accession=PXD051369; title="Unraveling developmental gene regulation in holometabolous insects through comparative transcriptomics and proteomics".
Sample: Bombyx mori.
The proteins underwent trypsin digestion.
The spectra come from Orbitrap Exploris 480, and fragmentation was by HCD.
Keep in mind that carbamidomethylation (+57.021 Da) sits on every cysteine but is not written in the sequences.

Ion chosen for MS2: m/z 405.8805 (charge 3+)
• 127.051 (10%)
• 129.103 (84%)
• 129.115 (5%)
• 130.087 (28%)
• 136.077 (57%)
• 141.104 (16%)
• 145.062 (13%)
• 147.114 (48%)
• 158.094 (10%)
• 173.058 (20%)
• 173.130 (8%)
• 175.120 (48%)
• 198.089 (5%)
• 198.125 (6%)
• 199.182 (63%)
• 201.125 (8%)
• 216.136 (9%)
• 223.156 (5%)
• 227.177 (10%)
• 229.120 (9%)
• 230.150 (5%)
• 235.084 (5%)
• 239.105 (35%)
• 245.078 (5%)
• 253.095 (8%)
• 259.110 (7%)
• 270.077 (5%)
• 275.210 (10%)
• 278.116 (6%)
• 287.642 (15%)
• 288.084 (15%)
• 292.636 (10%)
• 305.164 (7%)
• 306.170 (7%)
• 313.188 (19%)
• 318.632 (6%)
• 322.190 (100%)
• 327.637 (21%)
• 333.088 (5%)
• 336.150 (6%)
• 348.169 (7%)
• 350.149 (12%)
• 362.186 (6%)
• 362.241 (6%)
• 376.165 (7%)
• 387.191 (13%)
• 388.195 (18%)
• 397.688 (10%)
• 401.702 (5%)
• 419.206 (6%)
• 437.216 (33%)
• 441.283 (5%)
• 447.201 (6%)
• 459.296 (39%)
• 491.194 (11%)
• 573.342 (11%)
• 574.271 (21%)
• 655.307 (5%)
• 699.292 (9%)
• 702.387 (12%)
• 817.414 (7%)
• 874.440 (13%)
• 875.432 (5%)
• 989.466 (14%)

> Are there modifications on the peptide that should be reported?
No.

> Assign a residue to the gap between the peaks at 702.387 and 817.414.
gap=115.027; residue=aspartate (D); residue mass=115.027

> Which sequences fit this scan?
1) LIDGDENPSKK | 0.99

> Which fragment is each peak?
m/z 129.103: y1-H2O
m/z 130.087: y1-NH3
m/z 147.114: y1
m/z 199.182: a2
m/z 227.177: b2
m/z 230.150: y4²⁺
m/z 275.210: y2
m/z 288.084: internal DGD
m/z 313.188: internal PSK
m/z 362.241: y3
m/z 441.283: y4-H2O
m/z 459.296: y4
m/z 573.342: y5
m/z 702.387: y6
m/z 817.414: y7
m/z 874.440: y8
m/z 989.466: y9

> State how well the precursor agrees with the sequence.
Since the calculated m/z is 405.8787, the error works out to +4.4 ppm.

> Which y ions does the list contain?
y1, y2, y3, y4, y5, y6, y7, y8 and y9.